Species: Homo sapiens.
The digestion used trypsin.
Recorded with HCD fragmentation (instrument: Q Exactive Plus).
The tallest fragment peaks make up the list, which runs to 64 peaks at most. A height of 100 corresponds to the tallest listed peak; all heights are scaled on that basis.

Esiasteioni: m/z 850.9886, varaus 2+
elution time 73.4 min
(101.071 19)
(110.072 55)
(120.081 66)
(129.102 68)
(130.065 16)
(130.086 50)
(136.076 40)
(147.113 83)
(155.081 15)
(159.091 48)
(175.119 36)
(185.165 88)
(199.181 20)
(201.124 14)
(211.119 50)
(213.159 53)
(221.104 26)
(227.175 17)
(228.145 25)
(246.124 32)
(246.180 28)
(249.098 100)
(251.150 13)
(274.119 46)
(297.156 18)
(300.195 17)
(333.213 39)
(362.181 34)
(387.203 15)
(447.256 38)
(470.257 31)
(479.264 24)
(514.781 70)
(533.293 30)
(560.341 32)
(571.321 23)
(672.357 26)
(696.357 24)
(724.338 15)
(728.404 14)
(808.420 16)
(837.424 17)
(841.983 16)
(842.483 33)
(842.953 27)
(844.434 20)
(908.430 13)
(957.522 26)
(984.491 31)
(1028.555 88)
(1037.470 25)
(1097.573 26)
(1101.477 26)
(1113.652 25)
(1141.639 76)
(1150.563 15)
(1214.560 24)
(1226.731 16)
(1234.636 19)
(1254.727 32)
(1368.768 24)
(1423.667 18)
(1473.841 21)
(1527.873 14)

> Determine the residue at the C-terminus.
K, that is, lysine.

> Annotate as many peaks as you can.
m/z 129.102: y1-18
m/z 130.086: y1-17
m/z 147.113: y1
m/z 211.119: b2-17
m/z 228.145: b2
m/z 246.180: y2
m/z 333.213: y3
m/z 447.256: y4
m/z 470.257: b9-18^2
m/z 479.264: b9^2
m/z 514.781: b10^2
m/z 560.341: y5
m/z 571.321: b11^2
m/z 728.404: b14^2
m/z 841.983: prec-18^2
m/z 842.483: prec-17^2
m/z 844.434: b8
m/z 957.522: b9
m/z 1028.555: b10
m/z 1113.652: a11
m/z 1141.639: b11
m/z 1226.731: a12
m/z 1254.727: b12
m/z 1368.768: b13
m/z 1473.841: y14

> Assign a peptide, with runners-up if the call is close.
ARPMSLSTIAILNSVK [0.99]
Further peaks fit a co-eluting peptide: IVSWLEM(+15.99)EYGLSEK/2 at m/z 850.42, with b2 213.159, y5 533.293, y6 696.357, y9 1101.477, y10 1214.560